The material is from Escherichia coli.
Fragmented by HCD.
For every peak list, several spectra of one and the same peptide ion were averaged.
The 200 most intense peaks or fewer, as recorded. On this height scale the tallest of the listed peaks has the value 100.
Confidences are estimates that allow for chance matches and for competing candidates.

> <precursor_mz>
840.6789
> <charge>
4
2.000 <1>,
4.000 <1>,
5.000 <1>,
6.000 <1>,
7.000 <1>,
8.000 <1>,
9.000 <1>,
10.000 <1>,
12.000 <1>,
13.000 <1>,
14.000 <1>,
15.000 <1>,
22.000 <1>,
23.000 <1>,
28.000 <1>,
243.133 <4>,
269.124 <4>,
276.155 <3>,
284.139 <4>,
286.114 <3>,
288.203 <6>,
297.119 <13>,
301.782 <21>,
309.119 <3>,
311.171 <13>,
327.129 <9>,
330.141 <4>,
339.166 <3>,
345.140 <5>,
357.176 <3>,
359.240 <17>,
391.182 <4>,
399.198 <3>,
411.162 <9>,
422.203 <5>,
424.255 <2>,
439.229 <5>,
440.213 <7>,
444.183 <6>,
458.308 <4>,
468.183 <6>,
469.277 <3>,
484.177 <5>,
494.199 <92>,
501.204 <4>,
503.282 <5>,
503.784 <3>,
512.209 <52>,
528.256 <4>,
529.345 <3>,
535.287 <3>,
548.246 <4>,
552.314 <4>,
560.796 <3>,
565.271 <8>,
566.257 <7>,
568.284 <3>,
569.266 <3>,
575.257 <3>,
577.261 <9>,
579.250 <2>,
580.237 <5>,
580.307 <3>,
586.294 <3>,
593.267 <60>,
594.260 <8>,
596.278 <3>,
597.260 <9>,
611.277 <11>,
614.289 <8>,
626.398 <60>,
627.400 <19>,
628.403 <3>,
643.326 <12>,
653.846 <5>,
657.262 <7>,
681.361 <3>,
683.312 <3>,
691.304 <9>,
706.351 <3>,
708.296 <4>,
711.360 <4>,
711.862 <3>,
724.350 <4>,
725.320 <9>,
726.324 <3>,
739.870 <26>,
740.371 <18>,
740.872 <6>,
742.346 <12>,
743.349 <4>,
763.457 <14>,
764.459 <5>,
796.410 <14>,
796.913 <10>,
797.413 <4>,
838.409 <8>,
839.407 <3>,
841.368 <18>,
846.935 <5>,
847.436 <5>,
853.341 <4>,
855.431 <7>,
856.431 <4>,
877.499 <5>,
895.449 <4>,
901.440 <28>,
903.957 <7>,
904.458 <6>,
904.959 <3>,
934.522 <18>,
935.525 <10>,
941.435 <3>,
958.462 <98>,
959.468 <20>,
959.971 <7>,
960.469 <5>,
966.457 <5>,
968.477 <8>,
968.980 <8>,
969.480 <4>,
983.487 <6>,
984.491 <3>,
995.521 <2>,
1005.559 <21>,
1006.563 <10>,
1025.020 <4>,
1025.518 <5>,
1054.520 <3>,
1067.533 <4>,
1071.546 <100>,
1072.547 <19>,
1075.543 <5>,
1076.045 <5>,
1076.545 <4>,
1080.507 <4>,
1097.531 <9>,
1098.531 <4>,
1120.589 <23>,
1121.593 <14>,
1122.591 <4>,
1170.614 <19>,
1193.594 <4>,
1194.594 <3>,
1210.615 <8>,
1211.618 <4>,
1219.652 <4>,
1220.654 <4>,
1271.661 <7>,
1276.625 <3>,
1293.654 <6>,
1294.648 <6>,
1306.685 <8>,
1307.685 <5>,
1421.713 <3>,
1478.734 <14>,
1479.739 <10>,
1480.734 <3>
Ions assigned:
* 288.203 = y2
* 359.240 = y3
* 458.308 = y4
* 529.345 = y5
* 626.398 = y6
* 763.457 = y7
* 877.499 = y8
* 934.522 = y9
* 1005.559 = y10
* 503.282 = y10++
* 1120.589 = y11
* 560.796 = y11++
* 1219.652 = y12
* 1306.685 = y13
* 653.846 = y13++
* 1421.713 = y14
* 711.360 = y14++
* 1478.734 = y15
* 739.870 = y15++
* 796.410 = y16++
* 846.935 = y17++
* 903.957 = y18++
* 968.477 = y19++
* 1025.020 = y20++
* 1075.543 = y21++
* 330.141 = b3
* 444.183 = b4
* 501.204 = b5
* 614.289 = b6
* 742.346 = b7
* 855.431 = b8
* 983.487 = b9
* 1097.531 = b10
* 1210.615 = b11
* 895.449 = y18-NH3++
* 484.177 = b5-NH3
* 596.278 = b6-H2O
* 597.260 = b6-NH3
* 725.320 = b7-NH3
* 838.409 = b8-NH3
* 966.457 = b9-NH3
* 1080.507 = b10-NH3
* 1193.594 = b11-NH3
* 1293.654 = b12-H2O
* 586.294 = a6
* 286.114 = int NNG
* 327.129 = int ENT-H2O
* 339.166 = int IEN-H2O
* 345.140 = int ENT
* 357.176 = int IEN
* 399.198 = int NNGL
* 469.277 = int LQNL
* 503.784 = y10++ iso1
* 627.400 = y6 iso1
* 628.403 = y6 iso2
* 711.862 = y14++ iso1
* 726.324 = b7-NH3 iso1
* 740.371 = y15++ iso1
* 740.872 = y15++ iso2
* 743.349 = b7 iso1
* 764.459 = y7 iso1
* 796.913 = y16++ iso1
* 797.413 = y16++ iso2
* 839.407 = b8-NH3 iso1
* 847.436 = y17++ iso1
* 856.431 = b8 iso1
* 904.458 = y18++ iso1
* 904.959 = y18++ iso2
* 935.525 = y9 iso1
* 968.980 = y19++ iso1
* 969.480 = y19++ iso2
* 984.491 = b9 iso1
* 1006.563 = y10 iso1
* 1025.518 = y20++ iso1
* 1076.045 = y21++ iso1
* 1076.545 = y21++ iso2
* 1098.531 = b10 iso1
* 1121.593 = y11 iso1
* 1122.591 = y11 iso2
* 1194.594 = b11-NH3 iso1
* 1211.618 = b11 iso1
* 1220.654 = y12 iso1
* 1294.648 = b12-H2O iso1
* 1307.685 = y13 iso1
* 1479.739 = y15 iso1
* 1480.734 = y15 iso2
Top hit: SQNNGLQLQNLTIENTLGDSVDAGNHPAVALR, 99%
Modified residues: none | Molecular formula: C140H231N45O51 | Monoisotopic mass: 3358.6866 Da | Intensity explained: 45% | Source protein: Putative acyl-CoA thioester hydrolase YbhC (ybhC, P46130) | Protein positions: 203-234 | Order not fixed by the main ion series: S1-N3, L31-R32